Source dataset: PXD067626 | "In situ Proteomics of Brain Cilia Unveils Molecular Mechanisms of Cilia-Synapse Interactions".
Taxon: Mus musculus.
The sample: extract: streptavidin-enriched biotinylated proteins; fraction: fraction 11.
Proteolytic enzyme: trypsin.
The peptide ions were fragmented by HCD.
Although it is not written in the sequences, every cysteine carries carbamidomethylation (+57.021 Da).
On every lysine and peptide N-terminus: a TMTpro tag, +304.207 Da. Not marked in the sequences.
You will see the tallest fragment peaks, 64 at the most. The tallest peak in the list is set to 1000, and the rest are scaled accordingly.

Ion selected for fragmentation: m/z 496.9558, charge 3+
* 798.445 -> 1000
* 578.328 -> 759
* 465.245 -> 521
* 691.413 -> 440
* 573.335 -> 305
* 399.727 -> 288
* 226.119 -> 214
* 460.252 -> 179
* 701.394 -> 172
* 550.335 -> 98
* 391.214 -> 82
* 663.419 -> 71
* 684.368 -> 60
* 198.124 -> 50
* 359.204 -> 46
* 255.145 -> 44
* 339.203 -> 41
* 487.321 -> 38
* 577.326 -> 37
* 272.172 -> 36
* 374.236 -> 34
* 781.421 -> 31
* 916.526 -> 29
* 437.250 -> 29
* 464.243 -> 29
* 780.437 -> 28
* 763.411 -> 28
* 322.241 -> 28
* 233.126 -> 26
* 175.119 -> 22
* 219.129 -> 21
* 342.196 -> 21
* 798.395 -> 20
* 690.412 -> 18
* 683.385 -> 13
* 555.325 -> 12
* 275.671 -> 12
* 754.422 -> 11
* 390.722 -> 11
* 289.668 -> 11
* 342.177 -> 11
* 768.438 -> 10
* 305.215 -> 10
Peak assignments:
798.445 → y7+
578.328 → b2+
465.245 → b1+
691.413 → b3+
573.335 → y5+
399.727 → y7++
226.119 → int(PQ)
460.252 → y4+
701.394 → y6+
550.335 → a2+
391.214 → y7-NH3++
663.419 → a3+
684.368 → y6-NH3+
198.124 → int(PQ-CO)
359.204 → y3+
255.145 → y2-NH3+
339.203 → int(LPQ)
272.172 → y2+
781.421 → y7-NH3+
916.526 → b5+
437.250 → a1+
780.437 → y7-H2O+
175.119 → y1+
342.196 → y6-H2O++
683.385 → y6-H2O+
555.325 → y5-H2O+
390.722 → y7-H2O++
342.177 → y3-NH3+
305.215 → tag ion
Hits:
  CLLPQLTSPR | near certain, 99%
Modifications: only the fixed ones
Monoisotopic mass: 1487.8455 Da
Mass error: +0.1 ppm
Protein match: Cullin-associated NEDD8-dissociated protein 1 (Cand1, Q6ZQ38)
Position in protein: 179-188
Protein's organism: Mus musculus
Peptide ends: one end was not made by the enzyme
Stretches of unproven order: none